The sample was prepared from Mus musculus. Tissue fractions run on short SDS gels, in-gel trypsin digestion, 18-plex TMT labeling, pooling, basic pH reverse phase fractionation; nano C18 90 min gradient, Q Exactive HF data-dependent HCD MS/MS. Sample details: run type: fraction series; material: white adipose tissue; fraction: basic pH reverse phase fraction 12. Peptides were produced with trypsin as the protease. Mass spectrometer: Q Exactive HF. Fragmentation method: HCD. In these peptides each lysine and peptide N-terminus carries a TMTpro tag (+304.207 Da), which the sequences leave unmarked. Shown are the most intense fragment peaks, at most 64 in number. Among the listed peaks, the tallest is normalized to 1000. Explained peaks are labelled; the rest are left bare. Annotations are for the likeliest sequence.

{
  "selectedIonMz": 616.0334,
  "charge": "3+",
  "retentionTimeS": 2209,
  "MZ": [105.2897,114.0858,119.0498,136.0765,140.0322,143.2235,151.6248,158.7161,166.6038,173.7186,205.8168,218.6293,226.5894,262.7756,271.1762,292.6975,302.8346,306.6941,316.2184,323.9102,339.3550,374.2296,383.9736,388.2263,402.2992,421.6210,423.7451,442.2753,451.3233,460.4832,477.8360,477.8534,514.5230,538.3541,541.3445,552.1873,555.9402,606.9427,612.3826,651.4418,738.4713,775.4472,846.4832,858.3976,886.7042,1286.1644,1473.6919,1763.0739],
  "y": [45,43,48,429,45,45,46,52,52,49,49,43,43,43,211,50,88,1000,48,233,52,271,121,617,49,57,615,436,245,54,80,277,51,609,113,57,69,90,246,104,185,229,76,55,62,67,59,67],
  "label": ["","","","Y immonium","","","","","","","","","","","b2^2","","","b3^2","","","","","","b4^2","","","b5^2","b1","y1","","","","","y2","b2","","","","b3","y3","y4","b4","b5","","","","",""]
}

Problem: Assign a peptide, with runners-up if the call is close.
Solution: {"HVAYAVYSLSK": 0.99}

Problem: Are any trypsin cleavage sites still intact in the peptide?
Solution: No missed cleavages.